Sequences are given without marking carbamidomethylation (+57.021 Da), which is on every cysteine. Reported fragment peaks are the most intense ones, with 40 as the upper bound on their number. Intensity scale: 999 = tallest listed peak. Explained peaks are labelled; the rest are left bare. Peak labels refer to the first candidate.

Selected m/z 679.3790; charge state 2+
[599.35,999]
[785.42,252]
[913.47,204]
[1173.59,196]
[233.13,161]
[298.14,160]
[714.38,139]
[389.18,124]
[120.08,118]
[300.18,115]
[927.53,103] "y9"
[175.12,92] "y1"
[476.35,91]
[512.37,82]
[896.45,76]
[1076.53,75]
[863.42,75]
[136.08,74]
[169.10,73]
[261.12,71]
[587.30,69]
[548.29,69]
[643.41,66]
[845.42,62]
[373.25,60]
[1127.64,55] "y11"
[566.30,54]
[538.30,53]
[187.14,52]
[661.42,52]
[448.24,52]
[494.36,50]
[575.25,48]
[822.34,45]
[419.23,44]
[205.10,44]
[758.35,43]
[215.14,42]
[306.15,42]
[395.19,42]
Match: VMTVGDAVSLLPR
Certainty: highly likely, 90%
Theoretical neutral mass: 1356.7435 Da; Mass error: -0.1 ppm; Explained intensity: 6%; Taxon: Mycobacterium tuberculosis; Measured neutral mass: 1356.743 Da; Order not fixed by the main ion series: V1-M2, T3-V4, G5-P12
Probable second peptide in the scan: LTFGFPAEPYQADPEVVR [z=3] - 215.14 [b2]; 373.25 [y3]; 419.23 [b4]; 566.30 [b5]; 599.35 [y5]; 714.38 [y6]; 785.42 [y7]; 863.42 [b8]; 913.47 [y8]; 1076.53 [y9]; 1173.59 [y10]

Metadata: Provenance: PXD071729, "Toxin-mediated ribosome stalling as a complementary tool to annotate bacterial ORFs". Sampled organism(s): Mycobacterium tuberculosis H37Rv. Peptides were produced with trypsin as the protease. Source instrument: Orbitrap Eclipse.